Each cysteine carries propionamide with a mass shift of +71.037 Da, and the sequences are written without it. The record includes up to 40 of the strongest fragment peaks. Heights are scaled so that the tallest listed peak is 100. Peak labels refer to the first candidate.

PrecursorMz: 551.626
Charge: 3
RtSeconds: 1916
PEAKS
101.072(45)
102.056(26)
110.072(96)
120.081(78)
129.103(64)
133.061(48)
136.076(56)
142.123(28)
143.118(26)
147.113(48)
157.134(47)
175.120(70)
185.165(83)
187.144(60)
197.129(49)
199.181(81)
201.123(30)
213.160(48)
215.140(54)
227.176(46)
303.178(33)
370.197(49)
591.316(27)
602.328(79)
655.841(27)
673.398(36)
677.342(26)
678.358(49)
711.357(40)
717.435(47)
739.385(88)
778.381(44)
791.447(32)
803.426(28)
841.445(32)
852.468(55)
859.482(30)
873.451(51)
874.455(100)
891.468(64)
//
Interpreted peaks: 175.120 -> y_1 +R, 303.178 -> y_2 +Q, 602.328 -> y_5 +GIE, 739.385 -> y_6 +H, 370.197 -> y_6²⁺, 852.468 -> y_7 +L, 591.316 -> y_10²⁺ +SEI, 655.841 -> y_11²⁺ +E, 215.140 -> b_2 +LT, 711.357 -> y_12-NH3²⁺, 197.129 -> b_2-H2O, 187.144 -> a_2, 101.072 -> Imm-Q, 102.056 -> Imm-E, 110.072 -> Imm-H
Putative peptide: LTQESEILHGIEQR, firm, 99%
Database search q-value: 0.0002

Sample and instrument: Protein digestion was performed with trypsin. Measurements were performed with Q Exactive as the instrument.